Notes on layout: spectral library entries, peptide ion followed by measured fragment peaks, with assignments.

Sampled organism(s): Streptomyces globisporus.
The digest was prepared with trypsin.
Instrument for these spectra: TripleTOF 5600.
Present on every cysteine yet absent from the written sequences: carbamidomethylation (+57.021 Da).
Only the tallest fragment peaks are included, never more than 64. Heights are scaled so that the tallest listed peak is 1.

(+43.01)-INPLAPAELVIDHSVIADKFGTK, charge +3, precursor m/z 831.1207
<pre>
86.099	0.75 "immonium L/I"
110.074	0.13 "immonium H"
129.103	0.54 "a1"
139.126	0.14
143.163	0.11
157.098	0.39 "b1"
157.107	0.20
169.097	0.12
183.145	0.21
183.153	0.30
185.130	0.14
211.146	0.28
243.142	0.11 "a2"
271.142	0.30 "b2"
271.151	0.13
281.206	0.11
282.178	0.19
282.186	0.12
298.137	0.30
305.182	0.11 "y3"
308.166	0.13
325.181	0.15
325.192	0.13
368.187	0.15
368.197	0.21 "b3"
411.218	0.15
411.228	0.24
452.251	0.14 "y4"
455.248	0.12
455.259	0.12
510.284	0.14
580.340	0.12 "y5"
580.354	0.17
741.079	0.14 "y21^3"
766.394	0.20
879.460	0.14
886.476	0.13 "y16^2"
961.519	0.15 "y18-H2O^2"
961.548	0.12 "y9-NH3"
970.531	1.00 "y18^2"
970.570	0.21
1006.025	0.19
1006.058	0.31 "y19^2"
1006.079	0.18
1019.582	0.15
1062.635	0.12
1065.596	0.22 "y10"
1069.594	0.15
1100.320	0.11
1111.111	0.50 "y21^2"
1111.127	0.20
1174.616	0.12
1202.650	0.26 "y11"
1317.671	0.21 "y12"
1317.696	0.16
1430.729	0.16
1938.964	0.63
1939.006	0.95
1992.089	0.20
2010.001	0.29
2202.164	0.13
2220.111	0.32
2220.275	0.14
2220.296	0.21
</pre>
Probability: 85%

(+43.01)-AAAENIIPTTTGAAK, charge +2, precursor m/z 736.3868
<pre>
110.073	0.05
115.051	0.15 "b1"
120.083	0.11
129.103	0.07 "y1-H2O"
143.084	0.07
158.096	0.10
171.120	0.08
175.120	0.14
186.087	0.50 "b2"
200.141	0.06 "y2-H2O"
201.090	0.13
214.118	0.05
219.115	0.05
229.132	0.08 "a3"
244.092	0.10
257.128	0.43 "b3"
272.121	0.06
272.136	0.06
315.128	0.12 "AEN internal"
315.141	0.07
343.165	0.05
346.211	0.08 "y4"
357.175	0.05 "ENI internal"
386.169	0.30 "b4"
435.296	0.06
447.250	0.05 "y5"
447.263	0.05
455.189	0.08
496.284	0.05
500.209	0.15 "b5"
500.223	0.09
529.247	0.06
548.290	0.05
548.312	0.06 "y6"
567.301	0.05
570.282	0.05
607.349	0.05
613.267	0.08
613.283	0.18
613.299	0.25 "b6"
693.351	0.13
693.366	0.08
719.320	0.09
719.340	0.17
746.358	0.10
746.374	0.29
746.400	1.00 "y8"
746.420	0.69
859.447	0.20
859.469	0.43
859.483	0.29 "y9"
859.495	0.35
859.513	0.25
949.523	0.05
972.561	0.09 "y10"
1021.488	0.05
1086.581	0.08
1086.597	0.07
1086.613	0.10 "y11"
1086.637	0.09
1215.659	0.06 "y12"
1453.730	0.07
1454.751	0.15
1454.766	0.05
</pre>
Probability: 90%